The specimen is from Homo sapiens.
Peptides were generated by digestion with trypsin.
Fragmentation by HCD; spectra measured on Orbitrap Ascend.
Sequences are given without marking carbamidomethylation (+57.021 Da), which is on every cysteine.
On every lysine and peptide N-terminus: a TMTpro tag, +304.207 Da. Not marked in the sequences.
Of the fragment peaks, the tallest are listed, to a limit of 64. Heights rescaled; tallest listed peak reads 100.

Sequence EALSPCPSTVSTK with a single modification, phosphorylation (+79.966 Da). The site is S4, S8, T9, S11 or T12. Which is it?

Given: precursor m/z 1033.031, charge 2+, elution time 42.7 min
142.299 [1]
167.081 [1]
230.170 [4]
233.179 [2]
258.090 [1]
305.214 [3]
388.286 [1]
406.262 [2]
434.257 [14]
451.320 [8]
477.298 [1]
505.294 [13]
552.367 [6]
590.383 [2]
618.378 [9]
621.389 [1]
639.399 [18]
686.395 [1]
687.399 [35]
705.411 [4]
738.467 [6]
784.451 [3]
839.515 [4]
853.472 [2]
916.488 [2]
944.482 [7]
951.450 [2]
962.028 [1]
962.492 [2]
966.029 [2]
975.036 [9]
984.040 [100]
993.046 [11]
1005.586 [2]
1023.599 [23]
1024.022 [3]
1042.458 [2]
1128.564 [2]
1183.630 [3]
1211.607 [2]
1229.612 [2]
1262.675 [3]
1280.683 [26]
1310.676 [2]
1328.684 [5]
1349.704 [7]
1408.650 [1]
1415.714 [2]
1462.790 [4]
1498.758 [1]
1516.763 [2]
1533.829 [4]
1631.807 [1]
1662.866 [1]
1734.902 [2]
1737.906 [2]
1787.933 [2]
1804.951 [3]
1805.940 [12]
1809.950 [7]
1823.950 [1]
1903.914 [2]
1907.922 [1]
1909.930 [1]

Modified at S4: EALS[Phospho]PCPSTVSTK. y7+ at 1023.599, y8+ at 1183.630 and y9+ at 1280.683 can be explained by S4 but not by S8. y5+ at 839.515, y7+ at 1023.599 and y9+ at 1280.683 can be matched with the modification on S4, but not with it on T9. Modification at S4 explains y3+ at 639.399, y7+ at 1023.599 and y9+ at 1280.683; modification at S11 does not.

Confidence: 99%
Peaks accounted for:
precursor-H3PO4++	984.040
b4-H3PO4+	687.399
y9+	1280.683
y7+	1023.599
y3+	639.399
b1+	434.257
b2+	505.294
b3+	618.378
y1+	451.320
b6-H3PO4+	944.482
y10-H3PO4+	1349.704
y4+	738.467
y2+	552.367
b10-H3PO4+	1328.684
y11-H3PO4+	1462.790
y12-H3PO4+	1533.829
y5+	839.515
y8+	1183.630
intact tag	305.214
precursor-H2O++	1024.022
b5-H3PO4+	784.451
y9-H2O+	1262.675
a1+	406.262
b11-H3PO4+	1415.714
b9-H3PO4+	1229.612
b8-H3PO4+	1128.564
a3+	590.383
b6+	1042.458
y7-H2O+	1005.586
b12-H3PO4+	1516.763
PC internal	258.090
y12+	1631.807
b10-H2O+	1408.650
a2+	477.298
y3-H2O+	621.389